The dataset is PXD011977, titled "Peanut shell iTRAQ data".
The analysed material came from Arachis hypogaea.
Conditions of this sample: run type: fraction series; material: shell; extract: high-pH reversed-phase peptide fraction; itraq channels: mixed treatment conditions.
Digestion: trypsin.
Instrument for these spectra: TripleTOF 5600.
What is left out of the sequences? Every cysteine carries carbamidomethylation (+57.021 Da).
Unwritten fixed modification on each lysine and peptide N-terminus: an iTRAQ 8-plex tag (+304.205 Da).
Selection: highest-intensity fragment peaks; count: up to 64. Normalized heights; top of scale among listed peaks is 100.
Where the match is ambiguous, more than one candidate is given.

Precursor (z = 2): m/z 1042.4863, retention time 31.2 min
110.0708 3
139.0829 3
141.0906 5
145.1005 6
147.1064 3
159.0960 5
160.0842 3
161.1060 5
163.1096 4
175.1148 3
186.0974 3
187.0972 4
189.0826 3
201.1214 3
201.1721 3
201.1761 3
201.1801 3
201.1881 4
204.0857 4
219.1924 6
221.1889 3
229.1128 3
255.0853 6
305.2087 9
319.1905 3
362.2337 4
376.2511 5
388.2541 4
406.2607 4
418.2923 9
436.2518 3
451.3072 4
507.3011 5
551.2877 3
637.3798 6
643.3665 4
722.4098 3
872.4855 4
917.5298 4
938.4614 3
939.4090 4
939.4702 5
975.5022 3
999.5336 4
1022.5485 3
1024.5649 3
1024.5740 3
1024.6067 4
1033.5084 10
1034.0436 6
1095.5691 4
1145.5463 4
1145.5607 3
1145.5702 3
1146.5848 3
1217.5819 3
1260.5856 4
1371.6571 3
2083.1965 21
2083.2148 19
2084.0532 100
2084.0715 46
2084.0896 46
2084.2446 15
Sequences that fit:
1. TTSETDFMTEYVVTR	probable, 90%
Modifications: only the fixed ones | Chemical formula: C83[13C]7H142N21[15N]O32S | Theoretical neutral mass: 2083.0086 Da | Mass error: -24.3 ppm | Matched intensity: 7% | Observed mass: 2082.958 Da | Residues the ladder does not order: S3-T5, F7-M8, T9-R15
Ions assigned: 406.26 is b1; 507.30 is b2; 939.47 is b6; 1033.51 is parent-H2O²⁺; 1145.57 is y9; 1217.58 is b8; 1260.59 is y10